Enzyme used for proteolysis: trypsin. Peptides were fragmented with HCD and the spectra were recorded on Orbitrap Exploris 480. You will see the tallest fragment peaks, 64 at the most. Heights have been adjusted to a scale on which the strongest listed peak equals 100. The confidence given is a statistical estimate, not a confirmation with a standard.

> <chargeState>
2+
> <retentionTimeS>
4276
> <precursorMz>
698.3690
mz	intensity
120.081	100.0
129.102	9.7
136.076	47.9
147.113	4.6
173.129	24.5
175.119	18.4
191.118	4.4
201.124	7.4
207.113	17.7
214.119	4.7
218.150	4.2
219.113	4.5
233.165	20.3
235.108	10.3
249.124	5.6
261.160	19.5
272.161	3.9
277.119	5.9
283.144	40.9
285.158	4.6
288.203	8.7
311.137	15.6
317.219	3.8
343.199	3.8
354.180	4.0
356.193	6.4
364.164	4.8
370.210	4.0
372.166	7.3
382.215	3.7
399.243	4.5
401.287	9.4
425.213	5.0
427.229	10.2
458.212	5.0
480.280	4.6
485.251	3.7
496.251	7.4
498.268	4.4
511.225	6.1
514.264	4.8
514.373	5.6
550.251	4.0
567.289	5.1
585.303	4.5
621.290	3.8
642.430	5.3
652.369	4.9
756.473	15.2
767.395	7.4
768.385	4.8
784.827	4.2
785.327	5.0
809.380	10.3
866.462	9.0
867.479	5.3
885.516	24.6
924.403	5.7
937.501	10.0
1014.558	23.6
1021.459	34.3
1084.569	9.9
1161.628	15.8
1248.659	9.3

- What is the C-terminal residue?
  Arginine, symbol R.

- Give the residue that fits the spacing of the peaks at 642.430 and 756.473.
  That is a gap of 114.043, so it matches asparagine (N) (residue mass 114.043).

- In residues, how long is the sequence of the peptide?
  Number of residues: 11.

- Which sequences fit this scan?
  FSFEENQILIR [99%]

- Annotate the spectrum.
  120.081 [imm. F], 175.119 [y_1], 207.113 [a_2], 235.108 [b_2], 288.203 [y_2], 354.180 [a_3], 356.193 [int NQI], 364.164 [b_3-H2O], 401.287 [y_3], 514.373 [y_4], 642.430 [y_5], 756.473 [y_6], 885.516 [y_7], 1014.558 [y_8], 1161.628 [y_9], 1248.659 [y_10]

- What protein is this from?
  Myb-related transcription factor, partner of profilin (MYPOP, Q86VE0), residues 20 to 30.

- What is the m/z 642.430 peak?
  The signal at m/z 642.430 is annotated y_5: the last 5 residues (QILIR), charge 1+.

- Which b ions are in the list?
  b2.

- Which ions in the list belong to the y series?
  y1, y2, y3, y4, y5, y6, y7, y8, y9 and y10.